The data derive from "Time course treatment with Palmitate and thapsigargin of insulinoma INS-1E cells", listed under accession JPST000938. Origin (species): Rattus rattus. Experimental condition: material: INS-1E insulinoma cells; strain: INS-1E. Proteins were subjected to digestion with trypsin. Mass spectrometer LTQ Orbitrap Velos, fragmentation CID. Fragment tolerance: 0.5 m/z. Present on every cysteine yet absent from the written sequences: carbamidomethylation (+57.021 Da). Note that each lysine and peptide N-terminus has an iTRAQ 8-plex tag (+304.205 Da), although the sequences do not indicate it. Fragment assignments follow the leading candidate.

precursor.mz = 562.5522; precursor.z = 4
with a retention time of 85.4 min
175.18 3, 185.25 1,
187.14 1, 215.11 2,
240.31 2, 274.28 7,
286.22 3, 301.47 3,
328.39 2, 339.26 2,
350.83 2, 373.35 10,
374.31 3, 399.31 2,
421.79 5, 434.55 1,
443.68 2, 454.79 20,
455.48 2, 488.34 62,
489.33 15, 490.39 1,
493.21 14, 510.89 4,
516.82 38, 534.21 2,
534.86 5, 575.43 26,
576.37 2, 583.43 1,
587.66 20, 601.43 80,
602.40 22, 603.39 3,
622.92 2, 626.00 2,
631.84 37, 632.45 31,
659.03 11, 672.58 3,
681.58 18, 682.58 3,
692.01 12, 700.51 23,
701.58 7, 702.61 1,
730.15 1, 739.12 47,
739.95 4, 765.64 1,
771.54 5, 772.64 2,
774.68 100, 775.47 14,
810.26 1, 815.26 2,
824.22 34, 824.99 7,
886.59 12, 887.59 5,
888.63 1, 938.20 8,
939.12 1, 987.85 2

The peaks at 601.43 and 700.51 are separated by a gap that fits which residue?
Gap of 99.08 observed, consistent with residue mass 99.07 for valine (V).

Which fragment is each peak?
774.68 [b12++], 601.43 [y5], 488.34 [y4], 739.12 [b11++], 631.84 [b9++], 824.22 [b13++], 575.43 [b8++], 700.51 [y6], 602.40 [y5 M+1], 681.58 [b10++], 489.33 [y4 M+1], 493.21 [y9++], 886.59 [y8], 373.35 [y3], 938.20 [b15++], 701.58 [y6 M+1], 274.28 [y2], 771.54 [y7], 887.59 [y8 M+1], 510.89 [b7++], 301.47 [y5++], 672.58 [b10-H2O++], 175.18 [y1], 374.31 [y3 M+1], 772.64 [y7 M+1]

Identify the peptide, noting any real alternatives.
GHYTEGAELVDAVLDVVR
How sure: very high

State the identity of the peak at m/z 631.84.
m/z 631.84 = b9++; the first 9 residues (GHYTEGAEL), charge 2+.